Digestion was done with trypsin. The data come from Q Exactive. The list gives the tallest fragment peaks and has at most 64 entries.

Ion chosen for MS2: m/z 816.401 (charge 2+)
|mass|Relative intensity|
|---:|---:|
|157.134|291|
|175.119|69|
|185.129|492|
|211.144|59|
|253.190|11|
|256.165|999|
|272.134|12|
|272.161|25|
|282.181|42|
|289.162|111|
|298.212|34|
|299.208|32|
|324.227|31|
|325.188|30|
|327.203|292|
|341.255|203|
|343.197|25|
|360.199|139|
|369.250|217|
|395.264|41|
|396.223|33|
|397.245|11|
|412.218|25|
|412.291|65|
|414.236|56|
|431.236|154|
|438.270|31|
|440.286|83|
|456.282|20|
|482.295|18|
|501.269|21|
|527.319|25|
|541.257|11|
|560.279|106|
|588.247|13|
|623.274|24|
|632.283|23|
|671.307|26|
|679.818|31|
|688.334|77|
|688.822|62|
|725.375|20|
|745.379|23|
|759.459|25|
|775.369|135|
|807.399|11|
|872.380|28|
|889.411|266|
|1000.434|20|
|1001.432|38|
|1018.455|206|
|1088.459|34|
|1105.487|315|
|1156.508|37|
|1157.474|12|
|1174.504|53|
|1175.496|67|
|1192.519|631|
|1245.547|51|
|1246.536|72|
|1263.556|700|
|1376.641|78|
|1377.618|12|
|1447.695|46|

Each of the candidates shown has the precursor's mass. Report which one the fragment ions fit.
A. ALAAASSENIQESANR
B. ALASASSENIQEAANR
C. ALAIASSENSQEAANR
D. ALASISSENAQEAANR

ALAIASSENSQEAANR (C). Counting the matched b and y ions gives 9 for A, 14 for B, 20 for C and 13 for D.

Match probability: 99%
What each peak is: 256.17 (b_3), 1263.56 (y_12), 1192.52 (y_11), 185.13 (b_2), 1105.49 (y_10), 157.13 (a_2), 889.41 (y_8), 369.25 (b_4), 1018.46 (y_9), 341.26 (a_4), 431.24 (y_4), 360.20 (y_3), 775.37 (y_7), 289.16 (y_2), 560.28 (y_5), 440.29 (b_5), 1376.64 (y_13), 688.33 (y_6), 1246.54 (y_12-17), 175.12 (y_1), 1175.50 (y_11-17), 412.29 (a_5), 688.82 (y_13(2+)), 1174.50 (y_11-18), 1245.55 (y_12-18), 1001.43 (y_9-17), 298.21 (internal LAI), 1088.46 (y_10-17), 679.82 (y_13-18(2+)), 872.38 (y_8-17), 671.31 (y_6-17), 343.20 (internal AIAS), 527.32 (b_6), 272.16 (internal IAS), 623.27 (y_12-18(2+)), 632.28 (y_12(2+)), 588.25 (y_11-17(2+)), 272.13 (y_2-17), 807.40 (precursor-18(2+))